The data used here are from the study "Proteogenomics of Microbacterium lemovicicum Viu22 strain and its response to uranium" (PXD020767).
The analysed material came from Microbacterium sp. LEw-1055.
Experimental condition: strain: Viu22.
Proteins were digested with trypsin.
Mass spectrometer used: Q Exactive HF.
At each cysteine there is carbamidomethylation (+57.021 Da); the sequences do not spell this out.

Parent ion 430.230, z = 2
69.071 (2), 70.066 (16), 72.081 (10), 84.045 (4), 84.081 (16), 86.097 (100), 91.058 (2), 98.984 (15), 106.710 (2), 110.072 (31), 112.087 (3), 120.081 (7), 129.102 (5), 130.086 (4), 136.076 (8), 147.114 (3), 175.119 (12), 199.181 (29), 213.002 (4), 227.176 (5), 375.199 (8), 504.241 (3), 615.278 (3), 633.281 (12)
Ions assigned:
84.045 → immonium E-H2O
86.097 → immonium L/I
112.087 → immonium R-NH3
175.119 → y1
199.181 → a2
227.176 → b2
375.199 → y3
504.241 → y4
615.278 → y5-H2O
633.281 → y5
Interpretation: LLEEAER
Probability correct: 85%
PTMs: none; Formula: C36H62N10O14; Intensity explained: 59%; Neutral mass: 858.445 Da